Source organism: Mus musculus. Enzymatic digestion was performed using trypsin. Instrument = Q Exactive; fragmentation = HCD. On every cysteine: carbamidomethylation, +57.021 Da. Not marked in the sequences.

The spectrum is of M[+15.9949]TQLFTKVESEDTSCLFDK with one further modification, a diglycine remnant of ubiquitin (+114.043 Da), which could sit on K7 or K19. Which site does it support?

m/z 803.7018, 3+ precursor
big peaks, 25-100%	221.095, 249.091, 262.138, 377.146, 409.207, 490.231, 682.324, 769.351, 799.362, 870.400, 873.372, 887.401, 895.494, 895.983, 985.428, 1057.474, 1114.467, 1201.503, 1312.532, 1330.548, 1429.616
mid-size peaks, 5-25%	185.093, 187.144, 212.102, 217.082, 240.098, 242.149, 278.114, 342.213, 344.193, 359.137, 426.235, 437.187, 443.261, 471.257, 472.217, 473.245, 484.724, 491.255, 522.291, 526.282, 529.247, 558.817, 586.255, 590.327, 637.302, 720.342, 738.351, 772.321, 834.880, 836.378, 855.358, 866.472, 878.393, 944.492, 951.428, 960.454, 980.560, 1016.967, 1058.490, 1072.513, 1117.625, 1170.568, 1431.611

M[+15.9949]TQLFTK[+114.0429]VESEDTSCLFDK, modified at K7. ion(s): y8 at 985.428, y10 at 1201.503 and y11 at 1330.548 | fits: K7 | does not fit: K19.

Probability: 99%
Peak identities:
185.093,b2-CH4SO
217.082,internal-ES
221.095,a2
242.149,internal-QL
249.091,b2
262.138,y2
342.213,internal-K[+114.0429]V
344.193,internal-TK[+114.0429]
359.137,b3-H2O
377.146,b3
409.207,y3
426.235,b4-CH4SO
443.261,internal-TK[+114.0429]V
471.257,internal-K[+114.0429]VE
472.217,b4-H2O
490.231,b4
522.291,y4
590.327,internal-FTK[+114.0429]V
637.302,b5
682.324,y5
720.342,b6-H2O
738.351,b6
769.351,y6
836.378,y13(2+)
870.400,y7
878.393,y14-NH3(2+)
951.428,y15-H2O(2+)
960.454,y15(2+)
985.428,y8
1016.967,y16(2+)
1072.513,y17-NH3(2+)
1114.467,y9
1201.503,y10
1312.532,y11-H2O
1330.548,y11
1429.616,y12